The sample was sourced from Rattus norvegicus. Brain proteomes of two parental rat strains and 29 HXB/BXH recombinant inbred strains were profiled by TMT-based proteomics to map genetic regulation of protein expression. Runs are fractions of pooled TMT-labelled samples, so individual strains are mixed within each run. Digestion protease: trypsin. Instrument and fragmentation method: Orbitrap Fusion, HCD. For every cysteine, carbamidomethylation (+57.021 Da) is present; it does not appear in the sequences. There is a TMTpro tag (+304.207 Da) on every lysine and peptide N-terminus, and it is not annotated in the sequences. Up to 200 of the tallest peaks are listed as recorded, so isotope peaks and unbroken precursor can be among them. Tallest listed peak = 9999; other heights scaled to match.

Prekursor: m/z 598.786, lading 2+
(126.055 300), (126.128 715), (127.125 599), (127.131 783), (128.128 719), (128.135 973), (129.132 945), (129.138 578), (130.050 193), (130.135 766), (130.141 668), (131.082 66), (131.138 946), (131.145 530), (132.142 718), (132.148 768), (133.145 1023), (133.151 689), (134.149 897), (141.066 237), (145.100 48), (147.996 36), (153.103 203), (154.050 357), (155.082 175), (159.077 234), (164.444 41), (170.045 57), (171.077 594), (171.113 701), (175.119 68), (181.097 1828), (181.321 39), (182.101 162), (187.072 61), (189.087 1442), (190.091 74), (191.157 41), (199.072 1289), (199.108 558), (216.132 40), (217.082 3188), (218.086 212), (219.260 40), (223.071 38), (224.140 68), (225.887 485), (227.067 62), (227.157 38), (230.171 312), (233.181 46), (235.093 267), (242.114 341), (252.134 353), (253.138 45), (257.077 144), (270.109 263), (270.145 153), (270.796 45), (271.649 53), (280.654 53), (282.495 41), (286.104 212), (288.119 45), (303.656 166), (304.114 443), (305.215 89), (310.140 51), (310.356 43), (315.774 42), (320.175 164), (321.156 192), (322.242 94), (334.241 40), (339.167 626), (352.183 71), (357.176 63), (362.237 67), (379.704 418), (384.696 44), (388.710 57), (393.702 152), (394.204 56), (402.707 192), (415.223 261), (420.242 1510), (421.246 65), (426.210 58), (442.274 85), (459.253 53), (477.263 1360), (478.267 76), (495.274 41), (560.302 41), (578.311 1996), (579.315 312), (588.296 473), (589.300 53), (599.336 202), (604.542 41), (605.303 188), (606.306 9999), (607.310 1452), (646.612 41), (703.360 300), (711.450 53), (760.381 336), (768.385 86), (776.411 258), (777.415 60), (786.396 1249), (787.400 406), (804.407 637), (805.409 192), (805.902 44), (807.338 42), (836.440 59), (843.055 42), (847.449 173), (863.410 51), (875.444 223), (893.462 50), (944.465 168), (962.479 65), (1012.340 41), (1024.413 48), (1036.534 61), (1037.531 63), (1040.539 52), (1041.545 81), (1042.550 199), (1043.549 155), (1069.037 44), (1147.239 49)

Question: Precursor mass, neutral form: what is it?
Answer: The expression (m/z − 1.00728) × 2 evaluates to 1195.557 Da.

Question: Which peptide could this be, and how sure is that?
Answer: DGEPTASES (0.99)

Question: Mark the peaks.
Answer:
126.128 → reporter ion
127.125 → reporter ion
127.131 → reporter ion
128.128 → reporter ion
128.135 → reporter ion
129.132 → reporter ion
129.138 → reporter ion
130.135 → reporter ion
130.141 → reporter ion
131.082 → int AS-CO
131.138 → reporter ion
131.145 → reporter ion
132.142 → reporter ion
132.148 → reporter ion
133.145 → reporter ion
133.151 → reporter ion
134.149 → reporter ion
141.066 → int AS-H2O
159.077 → int AS
171.113 → int PT-CO
181.097 → int PT-H2O
182.101 → int PT-H2O 13C
187.072 → int GE
199.108 → int PT
217.082 → y2-H2O
218.086 → y2-H2O 13C
235.093 → y2
252.134 → int PTA-H2O
253.138 → int PTA-H2O 13C
270.109 → int ASE-H2O
270.145 → int PTA
288.119 → int ASE
304.114 → y3-H2O
305.215 → intact tag
357.176 → int PTAS
420.242 → b1
421.246 → b1 13C
459.253 → b2-H2O
477.263 → b2
478.267 → b2 13C
578.311 → a3
579.315 → a3 13C
588.296 → b3-H2O
589.300 → b3-H2O 13C
606.306 → b3
607.310 → b3 13C
703.360 → b4
776.411 → a5
777.415 → a5 13C
786.396 → b5-H2O
787.400 → b5-H2O 13C
804.407 → b5
805.409 → b5 13C
847.449 → a6
875.444 → b6
944.465 → b7-H2O
962.479 → b7

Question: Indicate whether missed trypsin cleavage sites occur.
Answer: No missed cleavages.

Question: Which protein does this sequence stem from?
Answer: Rho guanine nucleotide exchange factor 2 (Arhgef2, Q5FVC2), residues 977 to 985.

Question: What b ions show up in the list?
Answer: b1, b2, b3, b4, b5, b6 and b7.

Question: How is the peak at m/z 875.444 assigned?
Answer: m/z 875.444, ion b6, the first 6 residues (DGEPTA), charge 1+.